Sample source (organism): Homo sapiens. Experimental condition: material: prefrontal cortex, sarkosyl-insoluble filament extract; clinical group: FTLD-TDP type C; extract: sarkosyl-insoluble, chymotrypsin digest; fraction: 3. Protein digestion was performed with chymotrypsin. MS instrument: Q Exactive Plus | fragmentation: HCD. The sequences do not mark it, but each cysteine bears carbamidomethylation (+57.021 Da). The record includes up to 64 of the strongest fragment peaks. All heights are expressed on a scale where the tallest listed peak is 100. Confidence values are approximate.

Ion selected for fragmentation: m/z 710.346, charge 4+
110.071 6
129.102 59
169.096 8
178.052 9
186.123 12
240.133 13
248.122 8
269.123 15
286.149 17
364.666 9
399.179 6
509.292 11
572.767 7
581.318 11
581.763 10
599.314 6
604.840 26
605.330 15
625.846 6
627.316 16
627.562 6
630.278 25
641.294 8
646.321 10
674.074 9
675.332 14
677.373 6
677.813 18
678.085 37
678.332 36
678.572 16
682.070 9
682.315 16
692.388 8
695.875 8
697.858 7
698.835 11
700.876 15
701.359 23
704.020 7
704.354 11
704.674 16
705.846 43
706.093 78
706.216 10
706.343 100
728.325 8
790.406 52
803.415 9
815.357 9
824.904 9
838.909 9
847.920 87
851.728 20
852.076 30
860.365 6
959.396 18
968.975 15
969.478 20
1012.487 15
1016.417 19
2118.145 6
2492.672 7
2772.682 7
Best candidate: ERPSGNSSSGGKN(deam)GQGEPARVRCSHLL 0.90
PTMs: deamidation on N13
Formula: C113H188N42O42S
Theoretical neutral mass: 2837.3587 Da
Backbone bonds with an ion: 11 of 26
Protein: Peptidyl-prolyl cis-trans isomerase NIMA-interacting 1 (PIN1, Q13526)
Position in protein: 35-61
Taxon: Homo sapiens
Neutral mass: 2837.355 Da
Residues the ladder does not order: E1-R2, P3-N6, G14-Q15, G16-E17, P18-L27
Annotation:
110.071 6 imm. H
129.102 59 ?
169.096 8 int. PA
178.052 9 ?
186.123 12 int. GK
240.133 13 ?
248.122 8 ?
269.123 15 b2-NH3
286.149 17 b2
364.666 9 b7 2+
399.179 6 b8-H2O 2+
509.292 11 ?
572.767 7 b12 2+
581.318 11 ?
581.763 10 ?
599.314 6 ?
604.840 26 y10 2+
605.330 15 ?
625.846 6 ?
627.316 16 y17 3+
627.562 6 ?
630.278 25 b13 2+
641.294 8 b6
646.321 10 y18 3+
674.074 9 ?
675.332 14 y19 3+
677.373 6 ?
677.813 18 ?
678.085 37 ?
678.332 36 ?
678.572 16 ?
682.070 9 ?
682.315 16 ?
692.388 8 ?
695.875 8 ?
697.858 7 y12 2+
698.835 11 ?
700.876 15 ?
701.359 23 ?
704.020 7 ?
704.354 11 y20 3+
704.674 16 ?
705.846 43 prec-H2O 4+
706.093 78 prec-NH3 4+
706.216 10 ?
706.343 100 prec-NH3 4+ M+1
728.325 8 b7
790.406 52 y14 2+
803.415 9 ?
815.357 9 b8
824.904 9 ?
838.909 9 y15-H2O 2+
847.920 87 y15 2+
851.728 20 y25 3+
852.076 30 ?
860.365 6 ?
959.396 18 b10
968.975 15 y18 2+
969.478 20 y18 2+ M+1
1012.487 15 y19 2+
1016.417 19 b11
2118.145 6 ?
2492.672 7 ?
2772.682 7 ?